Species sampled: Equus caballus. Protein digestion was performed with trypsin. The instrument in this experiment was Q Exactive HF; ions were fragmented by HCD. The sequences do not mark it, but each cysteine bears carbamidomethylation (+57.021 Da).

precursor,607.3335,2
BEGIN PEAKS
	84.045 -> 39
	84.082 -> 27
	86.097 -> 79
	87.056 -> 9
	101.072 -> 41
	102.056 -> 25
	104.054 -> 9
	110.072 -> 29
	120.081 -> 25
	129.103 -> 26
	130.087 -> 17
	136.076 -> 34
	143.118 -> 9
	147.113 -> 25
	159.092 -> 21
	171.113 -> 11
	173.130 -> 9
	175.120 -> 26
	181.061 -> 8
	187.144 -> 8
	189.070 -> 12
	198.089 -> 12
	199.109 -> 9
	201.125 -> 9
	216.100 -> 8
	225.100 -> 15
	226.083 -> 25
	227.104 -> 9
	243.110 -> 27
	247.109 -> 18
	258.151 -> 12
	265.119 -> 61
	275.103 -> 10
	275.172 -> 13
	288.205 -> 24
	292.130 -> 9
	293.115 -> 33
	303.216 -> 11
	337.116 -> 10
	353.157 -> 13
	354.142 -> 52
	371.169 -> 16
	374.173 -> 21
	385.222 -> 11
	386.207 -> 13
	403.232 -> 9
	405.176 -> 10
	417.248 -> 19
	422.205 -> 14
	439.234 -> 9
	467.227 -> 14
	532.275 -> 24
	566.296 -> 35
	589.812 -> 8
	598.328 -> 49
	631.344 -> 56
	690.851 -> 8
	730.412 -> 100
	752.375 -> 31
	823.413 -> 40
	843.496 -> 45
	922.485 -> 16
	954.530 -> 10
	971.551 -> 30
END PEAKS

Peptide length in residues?
Peptide length = 10 residues.

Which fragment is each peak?
y(1) at 175.120 | y(2) at 288.205 | y(3) at 417.248 | y(4) at 532.275 | y(5) at 631.344 | y(6) at 730.412 | y(7) at 843.496 | y(8) at 971.551 | b(2) at 243.110 | b(3) at 371.169 | y(8)-NH3 at 954.530 | b(2)-H2O at 225.100 | b(2)-NH3 at 226.083 | b(3)-H2O at 353.157 | b(3)-NH3 at 354.142 | b(4)-NH3 at 467.227 | b(5)-NH3 at 566.296 | a(1) at 101.072 | p-H2O++ at 598.328 | imm. E-H2O at 84.045 | imm. L/I at 86.097 | imm. N at 87.056 | imm. E at 102.056

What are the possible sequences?
  QNQIVVDELR (prob. 99%)

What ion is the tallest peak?
m/z 730.412 is labelled y(6), which refers to the last 6 residues (VVDELR), charge 1+.

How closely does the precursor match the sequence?
Computed m/z 607.3304, giving +5.1 ppm error.

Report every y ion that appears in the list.
y1, y2, y3, y4, y5, y6, y7 and y8.